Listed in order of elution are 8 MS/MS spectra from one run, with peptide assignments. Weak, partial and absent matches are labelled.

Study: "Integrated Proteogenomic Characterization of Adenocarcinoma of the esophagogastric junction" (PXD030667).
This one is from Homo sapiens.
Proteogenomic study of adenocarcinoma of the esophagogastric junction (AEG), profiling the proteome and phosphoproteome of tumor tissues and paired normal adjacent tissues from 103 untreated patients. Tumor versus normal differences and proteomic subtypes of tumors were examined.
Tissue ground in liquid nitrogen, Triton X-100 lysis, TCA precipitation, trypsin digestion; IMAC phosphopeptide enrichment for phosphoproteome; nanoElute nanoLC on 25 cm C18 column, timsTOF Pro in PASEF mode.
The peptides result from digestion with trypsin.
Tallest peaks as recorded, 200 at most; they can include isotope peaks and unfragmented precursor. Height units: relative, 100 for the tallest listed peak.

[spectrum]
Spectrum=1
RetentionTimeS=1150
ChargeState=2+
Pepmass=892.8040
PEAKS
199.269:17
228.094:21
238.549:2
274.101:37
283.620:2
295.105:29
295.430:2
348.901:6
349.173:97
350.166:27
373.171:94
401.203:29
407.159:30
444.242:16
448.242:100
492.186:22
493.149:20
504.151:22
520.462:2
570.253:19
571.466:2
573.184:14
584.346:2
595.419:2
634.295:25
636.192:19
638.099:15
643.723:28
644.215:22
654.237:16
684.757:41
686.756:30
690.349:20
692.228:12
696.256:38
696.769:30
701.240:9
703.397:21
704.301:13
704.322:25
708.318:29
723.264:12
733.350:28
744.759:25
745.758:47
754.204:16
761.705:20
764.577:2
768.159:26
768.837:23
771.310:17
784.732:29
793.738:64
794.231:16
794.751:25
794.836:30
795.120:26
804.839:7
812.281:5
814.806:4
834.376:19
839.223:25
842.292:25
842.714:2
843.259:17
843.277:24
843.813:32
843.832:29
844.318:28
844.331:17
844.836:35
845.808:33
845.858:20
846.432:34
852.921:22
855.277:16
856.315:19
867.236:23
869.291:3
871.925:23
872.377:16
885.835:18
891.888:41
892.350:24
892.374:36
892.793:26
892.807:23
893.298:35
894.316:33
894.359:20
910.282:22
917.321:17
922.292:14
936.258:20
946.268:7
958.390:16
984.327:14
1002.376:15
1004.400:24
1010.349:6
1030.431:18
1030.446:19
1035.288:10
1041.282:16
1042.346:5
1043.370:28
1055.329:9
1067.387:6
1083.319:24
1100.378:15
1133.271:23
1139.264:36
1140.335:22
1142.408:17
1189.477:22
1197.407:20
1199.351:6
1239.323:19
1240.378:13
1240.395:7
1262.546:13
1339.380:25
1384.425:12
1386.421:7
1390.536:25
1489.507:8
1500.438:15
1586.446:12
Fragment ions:
- 349.17: y3 +SDK
- 448.24: y4 +V
- 634.30: y6 +DA
- 1083.32: y9 +S[+79.9663]DS[+79.9663]
- 1384.43: y12 +ADD
- 793.74: y14++ +SD
- 843.28: y15++ +V
- 401.20: b4
- 869.29: b8
- 984.33: b9 +D
- 1100.38: y10-H3PO4
- 643.72: y12-H3PO4++
- 701.24: y13-H3PO4++
- 744.76: y14-H3PO4++
- 784.73: y14-H2O++
- 771.31: b8-H3PO4
- 843.83: p-H3PO4++
- 892.81: p++
- 274.10: int. SDA
- 373.17: int. VSDA
- 844.33: p-H3PO4++ isotope
Sequence: VVSDADDS[+79.9663]DS[+79.9663]DAVSDK
Confidence: confident, 99%
Error: -7.8 ppm
Explained intensity: 26%
Bonds covered: 9 of 15
Order taken from the database: S3-D4, A5-D7, D11-A12, S14-K16

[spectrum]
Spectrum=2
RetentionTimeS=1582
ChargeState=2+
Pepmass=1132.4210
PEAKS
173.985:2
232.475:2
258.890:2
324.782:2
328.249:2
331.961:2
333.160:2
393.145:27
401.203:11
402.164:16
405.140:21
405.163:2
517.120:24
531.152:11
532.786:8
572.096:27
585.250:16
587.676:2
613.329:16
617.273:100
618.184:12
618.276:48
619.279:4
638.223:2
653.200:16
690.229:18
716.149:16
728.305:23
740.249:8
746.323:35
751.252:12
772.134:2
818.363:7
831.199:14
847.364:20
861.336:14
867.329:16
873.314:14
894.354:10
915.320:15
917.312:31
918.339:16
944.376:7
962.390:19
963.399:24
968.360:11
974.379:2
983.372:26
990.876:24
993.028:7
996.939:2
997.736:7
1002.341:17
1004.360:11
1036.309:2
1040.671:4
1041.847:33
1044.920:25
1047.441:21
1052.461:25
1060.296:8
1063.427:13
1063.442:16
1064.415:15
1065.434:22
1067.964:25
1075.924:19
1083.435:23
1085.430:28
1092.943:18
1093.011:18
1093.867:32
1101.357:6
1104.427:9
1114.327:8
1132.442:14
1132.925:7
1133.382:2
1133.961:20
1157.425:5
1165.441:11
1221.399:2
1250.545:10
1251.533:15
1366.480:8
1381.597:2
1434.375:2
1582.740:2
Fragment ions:
- 617.27: y5
- 746.32: y6 +E
- 847.36: y7 +T
- 962.39: y8 +D
- 1063.44: y9 +T
- 401.20: b4
- 740.25: b7 +DS[+79.9663]G
- 728.31: y6-H2O
- 944.38: y8-H2O
- 585.25: b6-H3PO4
- 917.31: b9-H3PO4
- 1004.36: b10-H3PO4
- 1083.44: p-H3PO4++
- 618.28: y5 isotope
- 619.28: y5 2nd isotope
Sequence: AISEDS[+79.9663]GC[+57.0215]DSVTDTEPEDEK
Confidence: leaning, 70%
Close rivals: AISEDSGC[+57.0215]DS[+79.9663]VTDTEPEDEK (doubtful, 20%)

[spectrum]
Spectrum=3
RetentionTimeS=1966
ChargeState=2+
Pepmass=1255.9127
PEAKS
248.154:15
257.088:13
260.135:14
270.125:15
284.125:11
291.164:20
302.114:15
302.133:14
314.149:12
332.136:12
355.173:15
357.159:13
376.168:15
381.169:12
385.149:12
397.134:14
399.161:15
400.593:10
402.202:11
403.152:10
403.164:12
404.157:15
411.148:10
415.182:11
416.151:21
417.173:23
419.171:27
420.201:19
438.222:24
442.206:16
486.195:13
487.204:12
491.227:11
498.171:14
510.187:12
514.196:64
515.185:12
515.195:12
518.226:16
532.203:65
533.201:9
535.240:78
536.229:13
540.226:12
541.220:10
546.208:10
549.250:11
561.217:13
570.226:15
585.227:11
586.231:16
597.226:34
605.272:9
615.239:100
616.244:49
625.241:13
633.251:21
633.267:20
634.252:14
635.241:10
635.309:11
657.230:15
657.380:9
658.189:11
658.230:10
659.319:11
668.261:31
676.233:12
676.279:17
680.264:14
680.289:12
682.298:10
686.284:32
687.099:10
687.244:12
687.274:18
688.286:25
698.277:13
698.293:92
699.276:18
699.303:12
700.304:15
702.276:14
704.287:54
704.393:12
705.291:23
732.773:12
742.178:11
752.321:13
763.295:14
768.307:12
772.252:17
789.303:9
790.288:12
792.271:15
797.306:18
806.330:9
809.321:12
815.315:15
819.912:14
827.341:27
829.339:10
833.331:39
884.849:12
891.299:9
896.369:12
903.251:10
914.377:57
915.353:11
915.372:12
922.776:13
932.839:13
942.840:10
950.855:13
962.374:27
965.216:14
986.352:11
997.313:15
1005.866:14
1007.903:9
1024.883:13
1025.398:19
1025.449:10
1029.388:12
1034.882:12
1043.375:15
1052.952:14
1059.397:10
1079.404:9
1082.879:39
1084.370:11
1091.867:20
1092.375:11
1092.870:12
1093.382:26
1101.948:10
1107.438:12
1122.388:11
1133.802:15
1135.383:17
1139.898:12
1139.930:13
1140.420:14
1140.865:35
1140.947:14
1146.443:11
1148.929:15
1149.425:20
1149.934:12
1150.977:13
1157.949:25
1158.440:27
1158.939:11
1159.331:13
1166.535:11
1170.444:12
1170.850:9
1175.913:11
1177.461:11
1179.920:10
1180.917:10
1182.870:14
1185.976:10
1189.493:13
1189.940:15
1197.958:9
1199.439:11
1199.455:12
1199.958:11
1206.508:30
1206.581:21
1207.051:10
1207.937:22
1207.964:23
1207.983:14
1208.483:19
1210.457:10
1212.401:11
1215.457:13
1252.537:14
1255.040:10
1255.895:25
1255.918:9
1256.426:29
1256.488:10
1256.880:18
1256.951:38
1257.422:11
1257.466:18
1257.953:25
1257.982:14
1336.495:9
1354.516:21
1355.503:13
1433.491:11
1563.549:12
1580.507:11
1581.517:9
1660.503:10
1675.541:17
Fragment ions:
- 291.16: y3 +SGK
- 420.20: y4 +E
- 535.24: y5 +D
- 698.29: y6 +Y
- 827.34: y7 +E
- 914.38: y8 +S
- 1029.39: y9 +D
- 1140.87: y19++
- 417.17: b3 +ETW
- 532.20: b4 +D
- 633.25: b5 +T
- 704.29: b6 +A
- 833.33: b7 +E
- 962.37: b8 +E
- 402.20: y4-H2O
- 680.29: y6-H2O
- 809.32: y7-H2O
- 896.37: y8-H2O
- 585.23: y11-H3PO4++
- 1580.51: y14-H3PO4
- 1660.50: y14-H2O
- 1091.87: y19-H3PO4++
- 1182.87: y20-NH3++
- 399.16: b3-H2O
- 514.20: b4-H2O
- 615.24: b5-H2O
- 686.28: b6-H2O
- 815.32: b7-H2O
- 1059.40: b9-H2O
- 1146.44: b10-H3PO4
- 1255.92: p++
- 284.13: int. TAE-H2O
- 302.13: int. TAE
- 515.20: b4-H2O isotope
- 616.24: b5-H2O isotope
- 634.25: b5 isotope
- 699.30: y6 isotope
- 705.29: b6 isotope
- 915.37: y8 isotope
- 1092.38: y19-H3PO4++ isotope
- 1092.87: y19-H3PO4++ 2nd isotope
- 1581.52: y14-H3PO4 isotope
Sequence: ETWDTAEEDS[+79.9663]GT[+79.9663]DSEYDESGK
Confidence: leaning, 80%
Close rivals: ETWDTAEEDS[+79.9663]GTDS[+79.9663]EYDESGK (doubtful, 15%)

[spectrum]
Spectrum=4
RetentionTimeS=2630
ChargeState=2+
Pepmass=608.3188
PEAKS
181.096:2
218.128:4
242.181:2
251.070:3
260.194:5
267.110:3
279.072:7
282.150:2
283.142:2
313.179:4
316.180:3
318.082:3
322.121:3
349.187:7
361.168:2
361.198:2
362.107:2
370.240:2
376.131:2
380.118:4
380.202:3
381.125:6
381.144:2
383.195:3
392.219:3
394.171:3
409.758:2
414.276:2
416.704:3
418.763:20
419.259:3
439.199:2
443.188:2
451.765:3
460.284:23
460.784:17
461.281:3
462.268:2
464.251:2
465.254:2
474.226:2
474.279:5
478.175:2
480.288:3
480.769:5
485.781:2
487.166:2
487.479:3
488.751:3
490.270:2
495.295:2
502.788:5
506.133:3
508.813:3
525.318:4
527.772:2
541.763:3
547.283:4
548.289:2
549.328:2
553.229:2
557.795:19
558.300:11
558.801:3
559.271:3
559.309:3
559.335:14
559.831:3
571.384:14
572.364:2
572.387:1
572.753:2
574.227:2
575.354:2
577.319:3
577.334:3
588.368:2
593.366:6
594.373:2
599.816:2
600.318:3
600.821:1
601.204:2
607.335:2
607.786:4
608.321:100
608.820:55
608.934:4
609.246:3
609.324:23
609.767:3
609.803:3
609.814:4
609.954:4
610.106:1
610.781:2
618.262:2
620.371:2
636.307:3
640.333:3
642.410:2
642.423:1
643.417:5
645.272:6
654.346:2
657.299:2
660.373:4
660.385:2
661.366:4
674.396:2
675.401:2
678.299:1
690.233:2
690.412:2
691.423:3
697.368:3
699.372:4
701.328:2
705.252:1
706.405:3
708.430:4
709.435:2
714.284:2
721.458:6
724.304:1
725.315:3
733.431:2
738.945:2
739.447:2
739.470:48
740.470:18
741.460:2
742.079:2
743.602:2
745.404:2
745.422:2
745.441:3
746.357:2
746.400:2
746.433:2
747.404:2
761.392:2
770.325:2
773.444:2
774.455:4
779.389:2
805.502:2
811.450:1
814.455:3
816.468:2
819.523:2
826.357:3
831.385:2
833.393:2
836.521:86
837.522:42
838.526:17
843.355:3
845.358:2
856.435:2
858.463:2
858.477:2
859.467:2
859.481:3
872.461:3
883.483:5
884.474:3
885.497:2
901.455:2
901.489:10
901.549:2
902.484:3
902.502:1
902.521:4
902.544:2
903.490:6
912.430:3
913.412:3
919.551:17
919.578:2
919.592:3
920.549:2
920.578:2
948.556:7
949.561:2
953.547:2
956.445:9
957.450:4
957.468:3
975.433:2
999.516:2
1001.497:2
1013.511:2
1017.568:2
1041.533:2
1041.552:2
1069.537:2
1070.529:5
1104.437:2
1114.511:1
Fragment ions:
- 260.19: y2 +LK
- 571.38: y5 +PTL
- 642.41: y6 +A
- 739.47: y7 +P
- 370.24: y7++
- 836.52: y8 +P
- 418.76: y8++
- 557.80: y10++ +PT[+79.9663]
- 380.12: b3 +TPT[+79.9663]
- 574.23: b5 +PP
- 645.27: b6 +A
- 843.36: b8 +PT
- 956.45: b9 +L
- 1069.54: b10 +L
- 721.46: y7-H2O
- 409.76: y8-H2O++
- 919.55: y9-H3PO4
- 999.52: y9-H2O
- 460.28: y9-H3PO4++
- 508.81: y10-H3PO4++
- 181.10: b2-H2O
- 362.11: b3-H2O
- 547.28: b6-H3PO4
- 724.30: b7-H2O
- 858.46: b9-H3PO4
- 1041.53: a10
- 559.34: p-H3PO4++
- 599.82: p-NH3++
- 608.32: p++
- 279.07: int. PT[+79.9663]
- 464.25: int. PPAPT
- 577.33: int. PPAPTL
- 593.37: int. PAPTLL
- 460.78: y9-H3PO4++ isotope
- 548.29: b6-H3PO4 isotope
- 558.30: y10++ isotope
- 558.80: y10++ 2nd isotope
- 572.39: y5 isotope
- 594.37: int. PAPTLL isotope
- 608.82: p++ isotope
- 609.32: p++ 2nd isotope
- 740.47: y7 isotope
- 837.52: y8 isotope
- 838.53: y8 2nd isotope
- 859.47: b9-H3PO4 isotope
- 920.55: y9-H3PO4 isotope
- 957.45: b9 isotope
Sequence: TPT[+79.9663]PPAPTLLK
Confidence: confident, 99%
Error: -6.7 ppm
Explained intensity: 60%
Bonds covered: 8 of 10
Order taken from the database: P2-T3, P7-T8

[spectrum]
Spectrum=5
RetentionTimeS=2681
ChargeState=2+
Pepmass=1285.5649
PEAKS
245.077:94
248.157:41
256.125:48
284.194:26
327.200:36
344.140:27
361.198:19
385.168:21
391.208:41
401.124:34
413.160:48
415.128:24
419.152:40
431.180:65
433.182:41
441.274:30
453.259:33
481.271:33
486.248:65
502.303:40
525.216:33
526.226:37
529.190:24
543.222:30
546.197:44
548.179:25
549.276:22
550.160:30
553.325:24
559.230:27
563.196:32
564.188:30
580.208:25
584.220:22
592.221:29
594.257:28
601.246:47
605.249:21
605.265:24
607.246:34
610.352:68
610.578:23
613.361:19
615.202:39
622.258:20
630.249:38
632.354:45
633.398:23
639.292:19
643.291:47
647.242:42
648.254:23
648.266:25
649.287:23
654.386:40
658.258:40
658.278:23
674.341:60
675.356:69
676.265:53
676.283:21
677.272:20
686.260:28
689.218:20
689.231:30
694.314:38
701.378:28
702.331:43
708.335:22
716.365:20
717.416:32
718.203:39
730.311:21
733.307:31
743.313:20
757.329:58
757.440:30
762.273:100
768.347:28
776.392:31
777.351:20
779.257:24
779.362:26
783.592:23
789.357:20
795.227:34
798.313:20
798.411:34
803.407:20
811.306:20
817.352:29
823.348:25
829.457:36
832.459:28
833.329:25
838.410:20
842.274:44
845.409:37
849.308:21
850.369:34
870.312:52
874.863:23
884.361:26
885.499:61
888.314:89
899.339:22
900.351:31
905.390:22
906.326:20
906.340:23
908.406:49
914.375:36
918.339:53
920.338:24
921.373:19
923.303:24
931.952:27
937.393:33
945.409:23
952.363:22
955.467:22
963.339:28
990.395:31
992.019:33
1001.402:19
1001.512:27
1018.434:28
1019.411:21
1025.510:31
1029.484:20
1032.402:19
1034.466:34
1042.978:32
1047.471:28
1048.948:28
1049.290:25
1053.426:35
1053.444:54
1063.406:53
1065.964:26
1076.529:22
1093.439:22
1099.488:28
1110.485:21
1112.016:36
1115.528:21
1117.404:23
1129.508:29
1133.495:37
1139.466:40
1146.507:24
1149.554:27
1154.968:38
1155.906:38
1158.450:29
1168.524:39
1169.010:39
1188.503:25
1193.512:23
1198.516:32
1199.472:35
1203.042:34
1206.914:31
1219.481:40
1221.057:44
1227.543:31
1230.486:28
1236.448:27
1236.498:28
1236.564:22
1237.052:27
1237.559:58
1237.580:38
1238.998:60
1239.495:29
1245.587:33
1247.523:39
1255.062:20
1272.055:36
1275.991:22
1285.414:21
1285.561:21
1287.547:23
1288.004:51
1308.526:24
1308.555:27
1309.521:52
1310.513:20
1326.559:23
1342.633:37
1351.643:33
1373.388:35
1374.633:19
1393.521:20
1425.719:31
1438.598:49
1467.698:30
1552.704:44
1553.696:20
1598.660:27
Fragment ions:
- 391.21: y3 +PM[+15.9949]K
- 674.34: y6 +PVS
- 1053.43: y9 +PDS[+79.9663]
- 1438.60: y13
- 245.08: b2 +DE
- 344.14: b3 +V
- 431.18: b4 +S
- 546.20: b5 +D
- 647.24: b6 +T
- 762.27: b7 +D
- 849.31: b8 +S
- 906.33: b9 +G
- 1019.41: b10 +I
- 1245.59: b12 +IL
- 327.20: y3-CH4SO
- 610.35: y6-CH4SO
- 777.35: y7-CH4SO
- 823.35: y7-H2O
- 955.47: y9-H3PO4
- 1093.44: y10-NH3
- 1099.49: y11-H3PO4
- 1227.54: y12-H3PO4
- 1308.53: y12-NH3
- 413.16: b4-H2O
- 888.31: b9-H2O
- 1001.40: b10-H2O
- 1236.56: p-H3PO4++
- 1285.56: p++
Sequence: DEVSDTDSGIILQSGPDS[+79.9663]PVSPM[+15.9949]K
Confidence: leaning, 80%
Close rivals: DEVSDTDSGIILQSGPDSPVS[+79.9663]PM[+15.9949]K (doubtful, 5%)

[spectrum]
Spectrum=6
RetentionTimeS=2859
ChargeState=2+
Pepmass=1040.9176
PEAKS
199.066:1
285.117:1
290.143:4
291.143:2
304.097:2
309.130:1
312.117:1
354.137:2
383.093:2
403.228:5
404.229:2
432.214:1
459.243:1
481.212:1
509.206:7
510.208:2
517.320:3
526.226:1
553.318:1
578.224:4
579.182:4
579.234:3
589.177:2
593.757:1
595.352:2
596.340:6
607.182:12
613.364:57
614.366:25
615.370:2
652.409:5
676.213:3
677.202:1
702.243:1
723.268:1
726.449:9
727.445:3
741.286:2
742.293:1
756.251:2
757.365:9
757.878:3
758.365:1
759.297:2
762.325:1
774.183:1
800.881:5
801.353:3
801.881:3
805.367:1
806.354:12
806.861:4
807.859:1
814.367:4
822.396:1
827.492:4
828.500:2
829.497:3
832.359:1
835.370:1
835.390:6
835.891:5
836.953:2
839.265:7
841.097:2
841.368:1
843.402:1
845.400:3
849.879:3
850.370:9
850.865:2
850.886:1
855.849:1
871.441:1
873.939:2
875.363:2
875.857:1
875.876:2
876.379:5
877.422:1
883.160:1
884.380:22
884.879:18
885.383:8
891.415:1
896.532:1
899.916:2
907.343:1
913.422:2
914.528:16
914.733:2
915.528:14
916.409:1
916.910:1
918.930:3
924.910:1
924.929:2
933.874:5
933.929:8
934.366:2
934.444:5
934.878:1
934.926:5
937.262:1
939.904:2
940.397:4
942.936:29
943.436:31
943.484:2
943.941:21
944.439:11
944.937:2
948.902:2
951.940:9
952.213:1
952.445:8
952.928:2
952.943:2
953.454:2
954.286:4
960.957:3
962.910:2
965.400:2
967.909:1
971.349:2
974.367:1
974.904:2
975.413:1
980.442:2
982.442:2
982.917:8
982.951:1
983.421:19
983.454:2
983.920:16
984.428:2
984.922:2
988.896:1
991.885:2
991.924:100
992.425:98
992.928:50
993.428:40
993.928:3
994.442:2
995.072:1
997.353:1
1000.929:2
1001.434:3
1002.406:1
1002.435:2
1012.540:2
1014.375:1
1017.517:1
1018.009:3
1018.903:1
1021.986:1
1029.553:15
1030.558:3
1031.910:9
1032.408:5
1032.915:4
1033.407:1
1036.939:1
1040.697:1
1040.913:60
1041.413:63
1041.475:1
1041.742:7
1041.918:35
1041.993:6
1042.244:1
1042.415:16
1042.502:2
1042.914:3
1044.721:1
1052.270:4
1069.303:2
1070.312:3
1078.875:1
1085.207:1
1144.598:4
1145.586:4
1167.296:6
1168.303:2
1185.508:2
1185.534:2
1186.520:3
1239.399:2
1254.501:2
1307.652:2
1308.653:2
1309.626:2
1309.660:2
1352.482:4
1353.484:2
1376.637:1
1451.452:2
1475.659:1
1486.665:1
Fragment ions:
- 290.14: y2 +DR
- 403.23: y3 +I
- 613.36: y5 +PL
- 726.45: y6 +L
- 827.49: y7 +T
- 914.53: y8 +S
- 1029.55: y9 +D
- 1307.65: y11 +YD
- 806.35: y13++ +HS[+79.9663]
- 383.09: b3 +SQS[+79.9663]
- 607.18: b5 +SH
- 774.18: b6 +S[+79.9663]
- 1052.27: b8 +YD
- 1167.30: b9 +D
- 595.35: y5-H2O
- 596.34: y5-NH3
- 757.37: y13-H3PO4++
- 800.88: y14-H3PO4++
- 884.38: y15-H3PO4++
- 285.12: b3-H3PO4
- 509.21: b5-H3PO4
- 589.18: b5-H2O
- 839.27: b7-H3PO4
- 954.29: b8-H3PO4
- 991.92: p-H3PO4++
- 1031.91: p-H2O++
- 1040.91: p++
- 404.23: y3 isotope
- 510.21: b5-H3PO4 isotope
- 614.37: y5 isotope
- 615.37: y5 2nd isotope
- 806.86: y13++ isotope
- 828.50: y7 isotope
- 884.88: y15-H3PO4++ isotope
- 885.38: y15-H3PO4++ 2nd isotope
- 915.53: y8 isotope
- 992.43: p-H3PO4++ isotope
- 992.93: p-H3PO4++ 2nd isotope
- 993.43: p-H3PO4++ 3rd isotope
- 1030.56: y9 isotope
- 1032.41: p-H2O++ isotope
- 1032.92: p-H2O++ 2nd isotope
- 1041.41: p++ isotope
- 1041.92: p++ 2nd isotope
- 1042.42: p++ 3rd isotope
- 1168.30: b9 isotope
- 1308.65: y11 isotope
- 1309.66: y11 2nd isotope
Sequence: SQS[+79.9663]SHS[+79.9663]YDDSTLPLIDR
Confidence: fairly confident, 90%
Close rivals: S[+79.9663]QSSHS[+79.9663]YDDSTLPLIDR (doubtful, 10%)
Error: +0.9 ppm
Explained intensity: 62%
Bonds covered: 11 of 16
Order taken from the database: S1-S3, Y7-D8, P13-L14, D16-R17

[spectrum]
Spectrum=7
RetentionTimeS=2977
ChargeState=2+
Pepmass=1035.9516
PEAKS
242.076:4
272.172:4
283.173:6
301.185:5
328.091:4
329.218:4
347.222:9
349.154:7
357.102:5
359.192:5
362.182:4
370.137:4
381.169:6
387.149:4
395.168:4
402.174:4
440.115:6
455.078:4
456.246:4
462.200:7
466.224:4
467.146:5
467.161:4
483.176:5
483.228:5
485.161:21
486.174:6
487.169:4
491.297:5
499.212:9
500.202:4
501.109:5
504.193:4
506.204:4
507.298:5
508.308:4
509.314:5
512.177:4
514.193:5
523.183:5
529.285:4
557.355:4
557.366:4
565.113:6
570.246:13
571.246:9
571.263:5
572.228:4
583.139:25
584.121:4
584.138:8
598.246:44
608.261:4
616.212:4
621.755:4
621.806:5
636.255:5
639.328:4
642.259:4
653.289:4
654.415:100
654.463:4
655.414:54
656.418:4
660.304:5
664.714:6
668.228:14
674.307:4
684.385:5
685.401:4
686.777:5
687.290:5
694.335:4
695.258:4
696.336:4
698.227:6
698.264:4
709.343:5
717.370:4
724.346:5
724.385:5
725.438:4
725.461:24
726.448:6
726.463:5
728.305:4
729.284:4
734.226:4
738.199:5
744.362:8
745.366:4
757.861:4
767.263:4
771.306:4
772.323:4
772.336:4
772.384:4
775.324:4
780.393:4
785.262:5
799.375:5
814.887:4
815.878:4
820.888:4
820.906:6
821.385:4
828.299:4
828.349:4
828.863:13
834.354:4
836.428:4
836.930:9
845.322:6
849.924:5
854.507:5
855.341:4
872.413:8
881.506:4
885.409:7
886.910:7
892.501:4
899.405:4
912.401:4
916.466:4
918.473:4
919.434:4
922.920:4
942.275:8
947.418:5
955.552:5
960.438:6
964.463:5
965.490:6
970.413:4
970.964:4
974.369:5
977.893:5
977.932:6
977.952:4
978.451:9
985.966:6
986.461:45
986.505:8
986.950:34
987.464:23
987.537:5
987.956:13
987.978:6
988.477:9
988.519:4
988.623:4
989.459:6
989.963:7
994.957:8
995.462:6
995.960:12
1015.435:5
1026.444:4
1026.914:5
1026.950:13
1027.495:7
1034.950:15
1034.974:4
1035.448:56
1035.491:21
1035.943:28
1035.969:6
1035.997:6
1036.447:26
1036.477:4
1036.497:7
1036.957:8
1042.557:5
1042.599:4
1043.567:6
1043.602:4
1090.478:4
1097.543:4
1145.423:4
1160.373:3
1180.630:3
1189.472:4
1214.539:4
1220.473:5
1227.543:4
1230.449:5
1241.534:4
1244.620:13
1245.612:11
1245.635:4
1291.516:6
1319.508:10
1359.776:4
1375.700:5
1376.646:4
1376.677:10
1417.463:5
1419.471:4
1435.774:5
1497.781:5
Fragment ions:
- 347.22: y3 +SIK
- 557.36: y5 +PI
- 654.42: y6 +P
- 725.46: y7 +A
- 854.51: y8 +E
- 955.55: y9 +T
- 1042.56: y10 +S
- 1244.62: y12 +DS
- 1375.70: y13 +M
- 583.14: b6
- 942.28: b9 +IMD
- 1417.46: b14
- 329.22: y3-H2O
- 922.92: y18-H3PO4++
- 370.14: b5-H3PO4
- 485.16: b6-H3PO4
- 598.25: b7-H3PO4
- 729.28: b8-H3PO4
- 1319.51: b14-H3PO4
- 986.95: p-H3PO4++
- 1026.95: p-H2O++
- 1035.94: p++
- 455.08: int. S[+79.9663]DGD
- 508.31: int. PPISI
- 584.14: b6 isotope
- 655.41: y6 isotope
- 656.42: y6 2nd isotope
- 726.46: y7 isotope
- 1036.45: p++ isotope
- 1036.96: p++ 2nd isotope
- 1043.57: y10 isotope
Sequence: AGS[+79.9663]DGDIMDSSTEAPPISIK
Confidence: confident, 99%
Error: +1.1 ppm
Explained intensity: 33%
Bonds covered: 11 of 19
Order taken from the database: A1-D6, P16-I17, S18-K20

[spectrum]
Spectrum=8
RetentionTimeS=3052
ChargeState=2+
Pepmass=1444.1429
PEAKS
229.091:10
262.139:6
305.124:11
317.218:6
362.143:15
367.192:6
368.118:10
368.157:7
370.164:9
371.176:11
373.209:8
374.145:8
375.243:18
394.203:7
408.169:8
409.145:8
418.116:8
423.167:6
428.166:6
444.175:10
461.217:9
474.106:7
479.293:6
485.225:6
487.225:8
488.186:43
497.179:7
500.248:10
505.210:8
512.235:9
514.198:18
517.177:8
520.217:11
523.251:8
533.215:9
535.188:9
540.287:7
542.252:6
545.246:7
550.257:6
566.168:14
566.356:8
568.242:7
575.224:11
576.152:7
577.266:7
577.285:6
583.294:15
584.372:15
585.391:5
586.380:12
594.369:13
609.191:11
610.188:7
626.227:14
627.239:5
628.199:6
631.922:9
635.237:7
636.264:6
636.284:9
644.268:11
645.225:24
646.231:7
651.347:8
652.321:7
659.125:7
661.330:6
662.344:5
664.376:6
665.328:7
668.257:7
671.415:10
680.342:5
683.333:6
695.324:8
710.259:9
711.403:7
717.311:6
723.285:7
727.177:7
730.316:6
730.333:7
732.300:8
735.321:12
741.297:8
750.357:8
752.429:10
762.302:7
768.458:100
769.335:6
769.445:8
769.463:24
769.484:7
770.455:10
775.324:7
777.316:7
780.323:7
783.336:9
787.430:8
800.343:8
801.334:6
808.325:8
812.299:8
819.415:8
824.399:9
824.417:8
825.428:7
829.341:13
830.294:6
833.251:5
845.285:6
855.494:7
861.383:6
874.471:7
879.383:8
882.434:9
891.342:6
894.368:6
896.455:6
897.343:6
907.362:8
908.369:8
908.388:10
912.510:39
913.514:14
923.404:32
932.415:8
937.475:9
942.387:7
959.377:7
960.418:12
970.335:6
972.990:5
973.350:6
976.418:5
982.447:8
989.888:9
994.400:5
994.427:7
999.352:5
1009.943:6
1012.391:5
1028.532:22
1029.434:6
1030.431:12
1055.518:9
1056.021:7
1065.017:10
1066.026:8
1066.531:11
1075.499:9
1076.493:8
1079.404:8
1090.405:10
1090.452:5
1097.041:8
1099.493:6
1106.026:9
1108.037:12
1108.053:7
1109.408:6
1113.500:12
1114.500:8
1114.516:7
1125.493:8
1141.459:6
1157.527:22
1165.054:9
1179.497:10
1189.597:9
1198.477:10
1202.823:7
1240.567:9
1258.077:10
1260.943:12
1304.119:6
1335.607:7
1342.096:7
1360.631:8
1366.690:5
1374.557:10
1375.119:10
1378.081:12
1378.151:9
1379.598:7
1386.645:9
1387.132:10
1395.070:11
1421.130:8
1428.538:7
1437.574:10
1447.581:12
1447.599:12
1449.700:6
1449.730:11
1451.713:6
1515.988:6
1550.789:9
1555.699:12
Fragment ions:
- 317.22: y3 +GIK
- 584.37: y6 +PLG
- 671.42: y7 +S
- 768.46: y8 +P
- 855.49: y9 +S
- 912.51: y10 +G
- 1449.73: y15
- 1550.79: y16 +T
- 1113.50: y22++
- 374.15: b3 +MQN
- 488.19: b4 +N
- 575.22: b5 +S
- 824.40: y17-NH3++
- 1108.04: y23-H3PO4++
- 645.23: b6-NH3
- 741.30: b7-H2O
- 942.39: b9-NH3
- 1109.41: b10-NH3
- 1125.49: b11-H3PO4
- 368.12: int. SIS[+79.9663]
- 646.23: b6-NH3 isotope
- 769.46: y8 isotope
- 913.51: y10 isotope
Sequence: MQNNSSPSIS[+79.9663]PNTSFTSDGSPSPLGGIK
Confidence: tentative, 55%
Close rivals: MQNNSSPSISPNTSFTS[+79.9663]DGSPSPLGGIK (doubtful, 5%); MQNNSSPSISPNTSFT[+79.9663]SDGSPSPLGGIK (doubtful, 5%); MQNNSS[+79.9663]PSISPNTSFTSDGSPSPLGGIK (doubtful, 5%)